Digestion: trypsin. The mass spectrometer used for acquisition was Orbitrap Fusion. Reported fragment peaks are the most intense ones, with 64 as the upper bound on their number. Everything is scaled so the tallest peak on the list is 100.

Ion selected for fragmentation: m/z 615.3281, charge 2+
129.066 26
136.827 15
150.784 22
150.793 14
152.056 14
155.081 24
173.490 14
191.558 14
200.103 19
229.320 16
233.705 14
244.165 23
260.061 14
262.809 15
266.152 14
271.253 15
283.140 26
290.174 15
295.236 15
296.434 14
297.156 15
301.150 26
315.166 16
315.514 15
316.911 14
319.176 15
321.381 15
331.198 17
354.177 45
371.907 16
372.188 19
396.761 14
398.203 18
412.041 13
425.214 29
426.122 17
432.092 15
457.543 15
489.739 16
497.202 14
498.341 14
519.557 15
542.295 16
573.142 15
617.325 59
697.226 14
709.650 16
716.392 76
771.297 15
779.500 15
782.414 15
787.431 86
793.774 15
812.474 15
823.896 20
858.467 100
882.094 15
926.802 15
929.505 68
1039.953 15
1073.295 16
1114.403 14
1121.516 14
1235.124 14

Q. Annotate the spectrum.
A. y2+ +PK (244.165); y3+ +S (331.198); y6+ +ANT (617.325); y7+ +V (716.392); y8+ +A (787.431); y9+ +A (858.467); y10+ +A (929.505); b2+ +GA (129.066); b3+ +A (200.103); b4+ +T (301.150); b5+ +A (372.188); y12-H2O++ (542.295); b4-H2O+ (283.140); b5-H2O+ (354.177); b6-H2O+ (425.214); internal AATA (315.166)

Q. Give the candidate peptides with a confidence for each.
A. GAATAAAVANTSPK
Assignment confidence: 99%

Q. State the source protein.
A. Uncharacterized protein (CHLRE_09g392867v5, A0A2K3DCH9), residues 2957 to 2970; number of other genes with the same peptide: 1.

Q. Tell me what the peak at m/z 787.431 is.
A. The m/z 787.431 peak is y8+, meaning the last 8 residues (AVANTSPK), charge 1+.

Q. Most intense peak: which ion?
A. Assignment for m/z 858.467: y9+, i.e. the last 9 residues (AAVANTSPK), charge 1+.